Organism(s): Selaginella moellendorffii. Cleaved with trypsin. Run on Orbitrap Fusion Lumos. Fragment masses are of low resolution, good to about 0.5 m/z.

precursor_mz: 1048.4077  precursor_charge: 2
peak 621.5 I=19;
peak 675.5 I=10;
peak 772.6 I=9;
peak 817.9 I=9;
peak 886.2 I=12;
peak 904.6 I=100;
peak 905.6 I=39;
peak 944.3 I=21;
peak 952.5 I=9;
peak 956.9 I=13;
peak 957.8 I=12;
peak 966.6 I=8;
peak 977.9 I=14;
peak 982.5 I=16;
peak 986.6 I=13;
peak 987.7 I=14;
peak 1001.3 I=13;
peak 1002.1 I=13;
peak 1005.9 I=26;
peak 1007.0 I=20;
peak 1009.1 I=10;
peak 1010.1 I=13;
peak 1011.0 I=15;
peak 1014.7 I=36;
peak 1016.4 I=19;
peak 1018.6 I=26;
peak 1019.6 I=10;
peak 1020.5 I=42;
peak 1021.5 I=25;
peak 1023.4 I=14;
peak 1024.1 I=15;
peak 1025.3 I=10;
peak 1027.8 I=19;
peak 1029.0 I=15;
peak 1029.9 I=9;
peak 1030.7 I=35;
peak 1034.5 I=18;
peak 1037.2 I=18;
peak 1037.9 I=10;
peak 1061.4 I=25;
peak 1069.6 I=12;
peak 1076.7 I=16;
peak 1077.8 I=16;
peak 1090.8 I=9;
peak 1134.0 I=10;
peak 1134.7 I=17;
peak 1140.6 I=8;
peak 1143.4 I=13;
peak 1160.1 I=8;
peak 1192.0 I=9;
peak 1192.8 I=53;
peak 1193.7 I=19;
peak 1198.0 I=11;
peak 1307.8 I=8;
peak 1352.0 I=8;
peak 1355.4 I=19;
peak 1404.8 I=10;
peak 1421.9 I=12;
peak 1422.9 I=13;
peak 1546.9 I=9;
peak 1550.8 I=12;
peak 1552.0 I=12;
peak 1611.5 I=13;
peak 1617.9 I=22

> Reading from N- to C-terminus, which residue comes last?
It is lysine (K).

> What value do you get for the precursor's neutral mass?
Mass (neutral) 2094.801 Da, computed as (m/z − 1.00728) × 2.

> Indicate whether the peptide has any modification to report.
No reportable modification.

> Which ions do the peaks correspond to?
| m/z | ion |
|---|---|
| 904.6 | y10+ |
| 1192.8 | b11+ |
| 1020.5 | b9+ |
| 1021.5 | b9+ isotope |
| 1617.9 | b16+ |
| 621.5 | y7+ |
| 1193.7 | b11+ isotope |
| 1076.7 | y12+ |
| 1422.9 | y15+ isotope |
| 1421.9 | y15+ |
| 1552.0 | y16+ isotope |
| 1550.8 | y16+ |
| 1404.8 | b13+ or y15-NH3+ |
| 675.5 | b6+ |
| 1546.9 | b15+ |
| 772.6 | b7-H2O+ |

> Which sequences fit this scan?
ASEEEEDDDGDPDAAASTSGK (prob. 99%)

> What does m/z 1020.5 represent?
Identity of m/z 1020.5: b9+ - the first 9 residues (ASEEEEDDD), charge 1+.

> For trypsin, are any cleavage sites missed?
The peptide contains none.